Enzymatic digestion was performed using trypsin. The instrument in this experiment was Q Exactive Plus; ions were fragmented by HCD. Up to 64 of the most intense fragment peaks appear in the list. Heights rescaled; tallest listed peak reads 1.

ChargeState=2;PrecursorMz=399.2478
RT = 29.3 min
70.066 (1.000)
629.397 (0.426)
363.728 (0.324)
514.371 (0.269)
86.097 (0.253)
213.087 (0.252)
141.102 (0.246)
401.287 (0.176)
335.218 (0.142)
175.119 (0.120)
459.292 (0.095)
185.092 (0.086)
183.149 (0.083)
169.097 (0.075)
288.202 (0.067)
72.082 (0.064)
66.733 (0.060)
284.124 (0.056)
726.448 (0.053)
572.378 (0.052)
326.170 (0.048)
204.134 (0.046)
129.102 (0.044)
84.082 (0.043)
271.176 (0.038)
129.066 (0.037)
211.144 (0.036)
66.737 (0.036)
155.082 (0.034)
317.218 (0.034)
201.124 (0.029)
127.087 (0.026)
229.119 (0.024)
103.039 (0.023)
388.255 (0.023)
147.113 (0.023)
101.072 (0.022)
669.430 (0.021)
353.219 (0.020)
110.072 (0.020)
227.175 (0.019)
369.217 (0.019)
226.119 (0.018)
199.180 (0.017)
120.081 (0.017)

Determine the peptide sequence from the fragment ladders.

Taking the precursor at m/z 399.2478 with its charge of 2+, we get a neutral mass of 796.481 Da.

The y ions, taken from the C-terminus, build up from water plus a proton (19.018):
y1 147.113: +128.095 = K
y2 204.134: +57.021 = G
y3 317.218: +113.084 = L/I
y4 388.255: +71.037 = A
y5 459.292: +71.037 = A
y6 572.378: +113.086 = L/I
y7 669.430: +97.052 = P
y8 726.448: +57.018 = G
Whole peptide (MH+) minus the last y ion: 71.04 = A

b series, read from the N-terminus, starting from a proton (1.007):
b 129.066: +128.059 = a gap consistent with Q, or A + G
b 226.119: +97.053 = P

AGPLAALGK, calculated mass 796.481 Da, is the peptide that was matched. The masses do not tell L from I, so that choice is not read from the ladders.

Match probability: 99%
Assignments: 70.066 imm. P, 84.082 imm. K-NH3, 86.097 imm. L/I, 101.072 a2, 127.087 GP-CO internal, 129.066 b2, 129.102 y1-H2O, 147.113 y1, 155.082 GP internal, 183.149 PL-CO internal, 204.134 y2, 211.144 PL internal, 226.119 b3, 317.218 y3, 335.218 y7^2, 353.219 PLAA internal, 363.728 y8^2, 388.255 y4, 459.292 y5, 572.378 y6, 669.430 y7, 726.448 y8